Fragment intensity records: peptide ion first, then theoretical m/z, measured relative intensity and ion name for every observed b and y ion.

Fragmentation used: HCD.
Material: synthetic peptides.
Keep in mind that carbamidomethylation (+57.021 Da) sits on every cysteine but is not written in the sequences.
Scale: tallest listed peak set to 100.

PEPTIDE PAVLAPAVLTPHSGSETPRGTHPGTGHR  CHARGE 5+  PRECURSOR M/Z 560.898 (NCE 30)
```text
(169.097;100) [b2]
(175.119;19) [y1]
(268.166;74) [b3]
(312.664;64) [y6²⁺]
(359.188;6) [y10³⁺]
(369.199;3) [y3]
(381.250;27) [b4]
(425.222;5) [y12³⁺]
(452.287;30) [b5]
(460.228;2) [y9²⁺]
(468.236;13) [y13³⁺]
(470.247;8) [y4]
(516.254;6) [y15³⁺]
(527.268;12) [y5]
(545.265;13) [y16³⁺]
(590.951;33) [y17³⁺]
(620.377;10) [b7]
(623.302;71) [y18³⁺]
(624.321;16) [y6]
(627.864;2) [b13²⁺]
(637.329;7) [y12²⁺]
(656.984;15) [y19³⁺]
(694.679;13) [y20³⁺]
(719.445;11) [b8]
(726.387;6) [b22³⁺]
(727.702;12) [y21³⁺]
(745.366;3) [y14²⁺]
(751.381;16) [y22³⁺]
(773.877;8) [y15²⁺]
(783.732;31) [y23³⁺]
(807.411;11) [y24³⁺]
(817.393;21) [y16²⁺]
(830.435;5) [b26³⁺]
(885.923;5) [y17²⁺]
(934.449;18) [y18²⁺]
(984.973;4) [y19²⁺]
(1041.515;4) [y20²⁺]
```

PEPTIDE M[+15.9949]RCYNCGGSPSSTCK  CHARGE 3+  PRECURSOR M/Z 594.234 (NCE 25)
```text
(147.113;2) [y1]
(304.144;2) [b2]
(307.143;3) [y2]
(314.123;1) [b4²⁺]
(340.158;56) [y6²⁺]
(371.144;19) [b5²⁺]
(383.674;8) [y7²⁺]
(408.191;2) [y3]
(412.184;1) [y8²⁺]
(440.695;1) [y9²⁺]
(451.159;19) [b6²⁺]
(464.174;2) [b3]
(479.670;6) [b7²⁺]
(495.223;4) [y4]
(508.181;9) [b8²⁺]
(520.710;12) [y10²⁺]
(551.697;17) [b9²⁺]
(577.732;2) [y11²⁺]
(582.255;8) [y5]
(627.238;8) [b4]
(679.308;100) [y6]
(737.779;1) [b13²⁺]
(741.281;23) [b5]
(766.340;12) [y7]
(817.329;1) [y14²⁺]
(823.361;21) [y8]
(880.383;32) [y9]
(901.311;6) [b6]
(958.333;4) [b7]
(1015.354;5) [b8]
(1040.414;9) [y10]
(1102.386;16) [b9]
```

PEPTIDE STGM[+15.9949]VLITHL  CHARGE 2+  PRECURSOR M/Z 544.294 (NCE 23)
```text
(132.102;1) [y1]
(189.087;55) [b2]
(246.108;6) [b3]
(269.161;18) [y2]
(348.226;1) [y6²⁺]
(370.208;46) [y3]
(393.144;33) [b4]
(421.744;13) [y7²⁺]
(450.255;50) [y8²⁺]
(478.747;24) [b9²⁺]
(483.293;83) [y4]
(492.212;33) [b5]
(500.778;24) [y9²⁺]
(596.377;91) [y5]
(605.296;29) [b6]
(695.445;63) [y6]
(718.380;11) [b7]
(819.428;3) [b8]
(842.480;15) [y7]
(899.502;100) [y8]
(956.487;1) [b9]
(1000.550;1) [y9]
```

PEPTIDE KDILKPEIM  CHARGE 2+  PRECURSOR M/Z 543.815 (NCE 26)
```text
(150.058;43) [y1]
(244.129;20) [b2]
(263.142;26) [y2]
(357.213;19) [b3]
(412.747;14) [b7²⁺]
(469.289;81) [b8²⁺]
(470.297;47) [b4]
(489.238;63) [y4]
(598.392;36) [b5]
(617.333;27) [y5]
(730.417;25) [y6]
(824.488;37) [b7]
(843.501;44) [y7]
(937.572;31) [b8]
(958.528;100) [y8]
```

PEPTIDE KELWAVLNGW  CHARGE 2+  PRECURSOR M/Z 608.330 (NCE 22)
```text
(205.097;35) [y1]
(258.145;3) [b2]
(262.119;49) [y2]
(364.211;1) [b6²⁺]
(371.229;17) [b3]
(376.162;28) [y3]
(420.753;3) [b7²⁺]
(477.774;1) [b8²⁺]
(489.246;36) [y4]
(506.285;8) [b9²⁺]
(557.308;30) [b4]
(588.314;18) [y5]
(628.345;33) [b5]
(659.351;15) [y6]
(727.414;100) [b6]
(840.498;50) [b7]
(845.430;9) [y7]
(954.541;37) [b8]
(958.515;1) [y8]
(1011.562;38) [b9]
```

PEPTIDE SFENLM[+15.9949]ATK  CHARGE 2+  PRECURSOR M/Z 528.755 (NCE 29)
```text
(147.113;13) [y1]
(235.108;67) [b2]
(248.160;10) [y2]
(319.198;15) [y3]
(364.150;10) [b3]
(411.705;3) [y7²⁺]
(466.233;20) [y4]
(478.193;3) [b4]
(485.239;16) [y8²⁺]
(579.317;17) [y5]
(591.277;4) [b5]
(693.360;44) [y6]
(822.403;100) [y7]
(969.471;3) [y8]
```

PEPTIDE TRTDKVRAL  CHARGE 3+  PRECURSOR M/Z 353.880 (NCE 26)
```text
(132.102;7) [y1]
(203.139;2) [y2]
(229.658;5) [y4²⁺]
(258.156;10) [b2]
(293.705;14) [y5²⁺]
(301.666;5) [b5²⁺]
(351.201;7) [b6²⁺]
(359.204;4) [b3]
(359.240;49) [y3]
(401.743;2) [y7²⁺]
(429.251;7) [b7²⁺]
(458.309;100) [y4]
(464.770;13) [b8²⁺]
(474.231;65) [b4]
(479.793;5) [y8²⁺]
(586.404;9) [y5]
(602.326;20) [b5]
```

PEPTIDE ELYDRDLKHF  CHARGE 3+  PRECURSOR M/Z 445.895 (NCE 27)
```text
(166.086;100) [y1]
(272.666;36) [y4²⁺]
(303.145;18) [y2]
(408.230;10) [y6²⁺]
(431.240;8) [y3]
(465.743;27) [y7²⁺]
(547.275;60) [y8²⁺]
(603.817;5) [y9²⁺]
```